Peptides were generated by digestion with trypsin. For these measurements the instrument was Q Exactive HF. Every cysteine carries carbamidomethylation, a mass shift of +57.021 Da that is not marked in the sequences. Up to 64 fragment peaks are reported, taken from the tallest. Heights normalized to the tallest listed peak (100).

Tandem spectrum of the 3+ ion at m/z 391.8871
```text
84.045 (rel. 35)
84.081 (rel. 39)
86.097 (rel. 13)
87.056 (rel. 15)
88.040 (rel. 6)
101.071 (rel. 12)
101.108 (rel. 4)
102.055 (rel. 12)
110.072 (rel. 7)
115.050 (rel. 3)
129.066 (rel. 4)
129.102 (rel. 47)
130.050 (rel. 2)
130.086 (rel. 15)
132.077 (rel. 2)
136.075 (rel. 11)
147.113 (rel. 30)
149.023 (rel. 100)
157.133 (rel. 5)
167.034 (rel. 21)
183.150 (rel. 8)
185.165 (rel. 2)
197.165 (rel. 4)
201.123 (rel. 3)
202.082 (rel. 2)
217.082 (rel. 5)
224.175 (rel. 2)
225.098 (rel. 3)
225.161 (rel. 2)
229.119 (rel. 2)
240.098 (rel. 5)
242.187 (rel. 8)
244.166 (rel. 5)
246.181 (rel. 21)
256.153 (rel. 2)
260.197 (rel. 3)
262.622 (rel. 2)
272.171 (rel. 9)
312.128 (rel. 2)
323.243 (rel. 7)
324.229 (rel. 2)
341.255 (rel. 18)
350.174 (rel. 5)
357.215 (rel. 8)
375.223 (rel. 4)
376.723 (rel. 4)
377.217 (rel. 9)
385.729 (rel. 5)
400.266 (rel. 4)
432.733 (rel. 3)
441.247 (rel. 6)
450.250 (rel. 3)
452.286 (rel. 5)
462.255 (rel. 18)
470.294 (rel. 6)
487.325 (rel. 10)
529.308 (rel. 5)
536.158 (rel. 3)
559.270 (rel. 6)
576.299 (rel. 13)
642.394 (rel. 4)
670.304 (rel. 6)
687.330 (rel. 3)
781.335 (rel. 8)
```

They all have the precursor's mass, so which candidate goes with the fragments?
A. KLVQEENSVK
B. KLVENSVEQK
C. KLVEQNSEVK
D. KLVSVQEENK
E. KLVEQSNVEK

KLVEQNSEVK, listed as C. How many b and y ions match? 5 for A, 6 for B, 8 for C, 3 for D and 6 for E.

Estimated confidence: very high
Fragment matches: 84.045 = immonium E-H2O, 84.081 = immonium K-NH3, 86.097 = immonium L/I, 87.056 = immonium N, 101.071 = immonium Q, 101.108 = a1, 102.055 = immonium E, 129.102 = y1-H2O, 130.086 = y1-NH3, 147.113 = y1, 224.175 = b2-H2O, 225.161 = b2-NH3, 242.187 = b2, 246.181 = y2, 323.243 = b3-H2O, 324.229 = b3-NH3, 341.255 = b3, 357.215 = y3-H2O, 375.223 = y3, 452.286 = b4-H2O, 462.255 = y4, 470.294 = b4, 559.270 = y5-NH3, 576.299 = y5, 687.330 = y6-NH3